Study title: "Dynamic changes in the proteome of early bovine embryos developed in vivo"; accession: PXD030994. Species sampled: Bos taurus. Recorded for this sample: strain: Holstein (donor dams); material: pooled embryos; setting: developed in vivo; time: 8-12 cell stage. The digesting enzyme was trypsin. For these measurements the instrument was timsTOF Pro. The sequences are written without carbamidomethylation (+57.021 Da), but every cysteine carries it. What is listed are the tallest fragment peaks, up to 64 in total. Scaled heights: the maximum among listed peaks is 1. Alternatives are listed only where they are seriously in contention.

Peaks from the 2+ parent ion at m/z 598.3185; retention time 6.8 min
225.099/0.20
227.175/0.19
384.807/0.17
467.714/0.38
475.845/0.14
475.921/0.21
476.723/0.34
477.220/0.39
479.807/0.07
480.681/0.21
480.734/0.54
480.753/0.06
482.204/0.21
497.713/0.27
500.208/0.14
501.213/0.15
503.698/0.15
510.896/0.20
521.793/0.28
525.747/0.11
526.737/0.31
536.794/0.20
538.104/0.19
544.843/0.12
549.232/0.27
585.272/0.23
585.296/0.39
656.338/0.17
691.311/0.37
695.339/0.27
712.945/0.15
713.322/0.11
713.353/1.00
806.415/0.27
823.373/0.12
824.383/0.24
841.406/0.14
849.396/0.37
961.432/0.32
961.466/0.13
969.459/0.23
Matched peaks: [(585.296, "y5"), (656.338, "y6"), (713.353, "y7"), (841.406, "y8"), (969.459, "y9"), (227.175, "b2"), (695.339, "y7-H2O"), (824.383, "y8-NH3"), (476.723, "y9-NH3 2+"), (477.220, "y9-NH3 2+ isotope")]
Candidates:
1) LIQQGADVHSK (confidence 99%)
Modified residues: none
Molecular formula: C51H86N16O17
Precursor mass error: -11.1 ppm
Explained intensity: 34%
Bond coverage: 5 of 10
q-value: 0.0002
Species: Bos taurus